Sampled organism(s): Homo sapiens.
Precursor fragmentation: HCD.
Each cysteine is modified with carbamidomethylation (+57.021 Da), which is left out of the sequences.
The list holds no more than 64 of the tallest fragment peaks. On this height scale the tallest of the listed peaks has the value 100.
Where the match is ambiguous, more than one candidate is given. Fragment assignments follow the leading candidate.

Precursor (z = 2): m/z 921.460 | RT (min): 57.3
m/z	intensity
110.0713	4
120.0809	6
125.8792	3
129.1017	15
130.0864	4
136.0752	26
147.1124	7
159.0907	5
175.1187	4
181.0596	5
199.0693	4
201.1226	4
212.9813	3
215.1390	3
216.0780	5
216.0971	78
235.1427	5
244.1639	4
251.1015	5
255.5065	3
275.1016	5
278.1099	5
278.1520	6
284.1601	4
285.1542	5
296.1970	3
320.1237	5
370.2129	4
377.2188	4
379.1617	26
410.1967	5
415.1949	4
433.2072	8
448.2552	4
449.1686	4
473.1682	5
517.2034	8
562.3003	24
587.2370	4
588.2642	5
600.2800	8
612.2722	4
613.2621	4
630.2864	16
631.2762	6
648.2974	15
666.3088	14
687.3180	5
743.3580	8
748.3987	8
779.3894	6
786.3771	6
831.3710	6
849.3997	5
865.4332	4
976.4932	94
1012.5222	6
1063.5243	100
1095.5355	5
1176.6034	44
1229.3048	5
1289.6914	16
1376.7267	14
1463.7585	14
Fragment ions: 129.10 is y1-H2O; 130.09 is y1-NH3; 136.08 is imm Y; 147.11 is y1; 199.07 is b2-NH3; 201.12 is int(SL); 216.10 is b2; 251.10 is int(YS); 278.15 is y2; 285.15 is int(VNA); 377.22 is y3; 379.16 is b3; 448.26 is y4; 449.17 is b4-NH3; 562.30 is y5; 600.28 is int(PMSVNA); 648.30 is b6-H2O; 666.31 is b6; 748.40 is y7; 779.39 is b7; 849.40 is b8-NH3; 976.49 is y9; 1063.52 is y10; 1176.60 is y11; 1289.69 is y12; 1376.73 is y13; 1463.76 is y14
Top hit: SQYSSLLSPMSVNAVMK
Estimated confidence: 99%
Modifications: none; Molecular formula: C79H132N20O26S2; Calculated monoisotopic mass: 1840.9063 Da; Intensity explained: 75%; Cleavages seen: 13 of 16; Order taken from the database: S1-Q2, P9-M10, S11-V12